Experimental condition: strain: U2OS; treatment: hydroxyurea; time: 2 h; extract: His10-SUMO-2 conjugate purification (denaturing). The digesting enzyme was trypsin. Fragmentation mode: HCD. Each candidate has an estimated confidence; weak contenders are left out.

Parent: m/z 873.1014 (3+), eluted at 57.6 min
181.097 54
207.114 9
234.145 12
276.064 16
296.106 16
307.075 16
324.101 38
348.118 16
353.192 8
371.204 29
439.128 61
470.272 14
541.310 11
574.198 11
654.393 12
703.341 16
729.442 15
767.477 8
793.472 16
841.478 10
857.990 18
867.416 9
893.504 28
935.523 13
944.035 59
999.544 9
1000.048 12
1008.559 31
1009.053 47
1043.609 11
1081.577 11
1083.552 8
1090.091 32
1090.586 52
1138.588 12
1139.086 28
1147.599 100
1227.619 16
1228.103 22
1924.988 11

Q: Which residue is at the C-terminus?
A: That is lysine (K).

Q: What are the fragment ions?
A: y2 = 234.145, C(cam)D internal = 276.064, a2 = 296.106, b2 = 324.101, y3-H2O = 353.192, y3 = 371.204, b3 = 439.128, y4 = 470.272, y5 = 541.310, y6 = 654.393, y13^2 = 729.442, y7 = 767.477, y14^2 = 793.472, y15^2 = 857.990, parent-NH3^3 = 867.416, y16^2 = 893.504, y17-NH3^2 = 935.523, y17^2 = 944.035, y18-H2O^2 = 999.544, y18-NH3^2 = 1000.048, y18^2 = 1008.559, y18^2 M+1 = 1009.053, y9-NH3 = 1043.609, y19-NH3^2 = 1081.577, y19^2 = 1090.091, y19^2 M+1 = 1090.586, y20-H2O^2 = 1138.588, y20-NH3^2 = 1139.086, y20^2 = 1147.599, y21^2 = 1227.619

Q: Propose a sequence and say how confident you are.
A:
#1 YC(cam)DYETAEQGLLNRHLLAVHSK | 99%

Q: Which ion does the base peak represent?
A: What appears at m/z 1147.599 is y20^2, namely the last 20 residues (DYETAEQGLLNRHLLAVHSK), charge 2+.